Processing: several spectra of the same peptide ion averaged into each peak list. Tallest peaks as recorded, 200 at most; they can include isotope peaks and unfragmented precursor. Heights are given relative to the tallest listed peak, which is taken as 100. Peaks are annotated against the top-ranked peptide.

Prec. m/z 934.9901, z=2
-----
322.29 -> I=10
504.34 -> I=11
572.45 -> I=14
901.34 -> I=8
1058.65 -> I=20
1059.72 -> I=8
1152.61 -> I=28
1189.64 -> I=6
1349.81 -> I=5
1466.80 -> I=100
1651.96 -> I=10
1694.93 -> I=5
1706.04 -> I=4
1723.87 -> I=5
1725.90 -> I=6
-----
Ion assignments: 322.29 y2, 1058.65 b7, 1189.64 b8, 1694.93 b12, 1349.81 y11-NH3, 572.45 b3-H2O, 1059.72 b7 13C
Putative peptide: (+304.21)-VVSEPIEMTQEFR, 90%
Molecular formula: C75[13C]7H133N20[15N]O26S
Theoretical neutral mass: 1867.9657 Da
Intensity explained: 29%

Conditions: Sample source (organism): Arabidopsis thaliana. Which fragmentation method? CID. Fragment masses are of low resolution, good to about 0.5 m/z.